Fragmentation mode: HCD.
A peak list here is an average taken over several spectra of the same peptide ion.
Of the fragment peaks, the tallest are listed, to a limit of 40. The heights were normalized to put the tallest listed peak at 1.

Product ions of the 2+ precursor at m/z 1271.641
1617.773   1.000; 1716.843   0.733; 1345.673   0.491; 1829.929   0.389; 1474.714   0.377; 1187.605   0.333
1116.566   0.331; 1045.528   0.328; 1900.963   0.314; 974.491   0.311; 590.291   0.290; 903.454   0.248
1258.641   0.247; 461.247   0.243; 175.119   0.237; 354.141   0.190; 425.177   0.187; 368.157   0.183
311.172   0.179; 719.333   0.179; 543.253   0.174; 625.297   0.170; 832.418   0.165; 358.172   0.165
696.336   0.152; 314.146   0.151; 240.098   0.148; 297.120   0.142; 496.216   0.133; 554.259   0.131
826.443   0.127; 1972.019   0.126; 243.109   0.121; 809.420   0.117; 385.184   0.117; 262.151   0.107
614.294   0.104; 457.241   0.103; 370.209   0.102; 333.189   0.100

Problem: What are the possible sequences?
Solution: VTQQNAALVE[Methyl]ESAAAAAALEEQASR [fairly confident]

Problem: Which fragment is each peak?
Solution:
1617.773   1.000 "y16"; 1716.843   0.733 "y17"; 1345.673   0.491 "y14"; 1829.929   0.389 "y18"; 1474.714   0.377 "y15"; 1187.605   0.333 "y12"
1116.566   0.331 "y11"; 1045.528   0.328 "y10"; 1900.963   0.314 "y19"; 974.491   0.311 "y9"; 590.291   0.290 "y5"; 903.454   0.248 "y8"
1258.641   0.247 "y13"; 461.247   0.243 "y4"; 175.119   0.237 "y1"; 354.141   0.190 "unknown"; 425.177   0.187 "unknown"; 368.157   0.183 "unknown"
311.172   0.179 "b3-H2O"; 719.333   0.179 "y6"; 543.253   0.174 "unknown"; 625.297   0.170 "b6-NH3"; 832.418   0.165 "y7"; 358.172   0.165 "internal TQQ"
696.336   0.152 "b7-NH3"; 314.146   0.151 "internal QNA"; 240.098   0.148 "unknown"; 297.120   0.142 "unknown"; 496.216   0.133 "unknown"; 554.259   0.131 "b5-NH3"
826.443   0.127 "b8"; 1972.019   0.126 "unknown"; 243.109   0.121 "internal QN"; 809.420   0.117 "unknown"; 385.184   0.117 "internal QNAA"; 262.151   0.107 "y2"
614.294   0.104 "unknown"; 457.241   0.103 "b4"; 370.209   0.102 "internal NAAL"; 333.189   0.100 "y3"